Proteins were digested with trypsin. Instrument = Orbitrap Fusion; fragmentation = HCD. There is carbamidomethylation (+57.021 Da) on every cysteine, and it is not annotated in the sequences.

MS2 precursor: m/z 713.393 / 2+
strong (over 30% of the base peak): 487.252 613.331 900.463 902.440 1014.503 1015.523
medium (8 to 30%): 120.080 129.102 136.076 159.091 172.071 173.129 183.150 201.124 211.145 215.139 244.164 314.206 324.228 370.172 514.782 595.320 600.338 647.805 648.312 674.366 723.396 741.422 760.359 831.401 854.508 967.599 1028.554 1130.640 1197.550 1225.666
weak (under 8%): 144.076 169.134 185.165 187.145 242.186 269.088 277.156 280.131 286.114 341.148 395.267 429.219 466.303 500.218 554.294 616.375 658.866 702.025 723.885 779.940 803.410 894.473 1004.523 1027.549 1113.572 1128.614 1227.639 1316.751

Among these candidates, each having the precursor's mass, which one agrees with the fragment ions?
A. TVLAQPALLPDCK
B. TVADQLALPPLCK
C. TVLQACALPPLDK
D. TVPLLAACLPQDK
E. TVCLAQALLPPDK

Selected: D, TVPLLAACLPQDK. Matching b and y ions: 4 for A, 3 for B, 4 for C, 10 for D and 3 for E.

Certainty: 0.99
Peak assignments: 129.102 (y1-H2O) | 173.129 (a2) | 201.124 (b2) | 324.228 (internal PLL) | 341.148 (internal PQD) | 395.267 (internal PLLA) | 466.303 (internal PLLAA) | 487.252 (y4) | 600.338 (y5) | 613.331 (y11++) | 760.359 (y6) | 831.401 (y7) | 902.440 (y8) | 1015.523 (y9) | 1128.614 (y10) | 1225.666 (y11)